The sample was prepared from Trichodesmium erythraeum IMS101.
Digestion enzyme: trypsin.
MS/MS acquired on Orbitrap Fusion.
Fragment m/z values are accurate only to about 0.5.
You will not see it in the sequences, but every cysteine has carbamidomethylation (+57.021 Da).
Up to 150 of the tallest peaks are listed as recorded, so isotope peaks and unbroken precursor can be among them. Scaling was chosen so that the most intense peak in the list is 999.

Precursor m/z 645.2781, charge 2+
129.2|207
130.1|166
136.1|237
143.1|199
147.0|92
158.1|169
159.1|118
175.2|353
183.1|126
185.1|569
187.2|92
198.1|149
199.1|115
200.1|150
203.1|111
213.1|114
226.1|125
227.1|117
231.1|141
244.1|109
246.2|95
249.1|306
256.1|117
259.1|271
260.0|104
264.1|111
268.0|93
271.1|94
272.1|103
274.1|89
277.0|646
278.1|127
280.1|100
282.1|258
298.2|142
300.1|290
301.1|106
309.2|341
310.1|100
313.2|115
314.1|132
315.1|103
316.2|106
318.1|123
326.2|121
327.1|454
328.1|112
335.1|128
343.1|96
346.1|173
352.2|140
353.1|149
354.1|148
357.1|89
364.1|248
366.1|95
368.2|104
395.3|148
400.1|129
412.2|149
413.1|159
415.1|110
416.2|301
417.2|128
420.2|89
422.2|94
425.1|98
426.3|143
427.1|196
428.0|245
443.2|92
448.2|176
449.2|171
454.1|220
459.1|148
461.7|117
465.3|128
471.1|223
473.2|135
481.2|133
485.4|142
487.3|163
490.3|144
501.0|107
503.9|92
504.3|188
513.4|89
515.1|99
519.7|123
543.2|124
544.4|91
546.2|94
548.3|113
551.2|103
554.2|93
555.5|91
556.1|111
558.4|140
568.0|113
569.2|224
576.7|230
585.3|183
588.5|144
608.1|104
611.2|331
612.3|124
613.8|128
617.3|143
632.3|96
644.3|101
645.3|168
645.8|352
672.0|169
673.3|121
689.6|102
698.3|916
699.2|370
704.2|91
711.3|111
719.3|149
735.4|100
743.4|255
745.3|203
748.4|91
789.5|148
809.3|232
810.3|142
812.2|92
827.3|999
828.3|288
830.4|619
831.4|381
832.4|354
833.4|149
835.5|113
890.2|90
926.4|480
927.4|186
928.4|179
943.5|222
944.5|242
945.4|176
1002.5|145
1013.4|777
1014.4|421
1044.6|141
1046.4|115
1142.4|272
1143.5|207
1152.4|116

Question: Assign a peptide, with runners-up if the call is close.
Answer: M(+15.99)ESVESYICR - 99%

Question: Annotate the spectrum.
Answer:
y6 827.3
y5 698.3
y8 1013.4
b2 277.0
y7 926.4
y8 iso1 1014.4
y5 iso1 699.2
y1 175.2
y4 611.2
a2 249.1
y6 iso1 828.3
y9 1142.4
b2-H2O 259.1
b3 364.1
imm(Y) 136.1
y9 iso1 1143.5
y7 iso1 927.4
y3 448.2
b3-H2O 346.1
y1-NH3 158.1
y2 335.1
y4 iso1 612.3
y2-NH3 318.1